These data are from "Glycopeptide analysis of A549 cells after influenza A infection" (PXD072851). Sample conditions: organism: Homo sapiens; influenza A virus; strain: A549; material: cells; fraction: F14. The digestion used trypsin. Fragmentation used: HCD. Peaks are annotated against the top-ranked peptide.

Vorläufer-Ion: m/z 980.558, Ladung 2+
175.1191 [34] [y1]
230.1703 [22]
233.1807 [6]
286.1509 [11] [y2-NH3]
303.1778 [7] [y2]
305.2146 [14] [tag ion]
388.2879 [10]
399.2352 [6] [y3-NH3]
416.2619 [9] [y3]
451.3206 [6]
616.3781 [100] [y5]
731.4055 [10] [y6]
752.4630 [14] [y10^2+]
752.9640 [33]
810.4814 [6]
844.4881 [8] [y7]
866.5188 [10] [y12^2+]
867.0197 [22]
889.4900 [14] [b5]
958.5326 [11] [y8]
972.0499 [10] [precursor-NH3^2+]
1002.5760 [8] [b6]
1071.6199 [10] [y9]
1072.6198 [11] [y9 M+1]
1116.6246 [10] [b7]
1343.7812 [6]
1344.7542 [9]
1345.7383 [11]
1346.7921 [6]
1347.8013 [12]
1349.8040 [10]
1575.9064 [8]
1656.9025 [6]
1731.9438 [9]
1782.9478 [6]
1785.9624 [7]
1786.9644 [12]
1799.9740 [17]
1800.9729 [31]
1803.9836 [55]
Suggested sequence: (ac)-ADLDK(tmtpro)LNIDSIIQR
Confidence: secure, 99%
PTMs: acetylation on the N-terminus and a TMTpro tag on K5
Bonds covered: 10 of 13
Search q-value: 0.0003
From protein: Serine/threonine-protein phosphatase PP1-gamma catalytic subunit (PPP1CC, P36873)
Observed mass: 1959.101 Da
Order taken from the database: A1-D2, L3-D4, S10-I11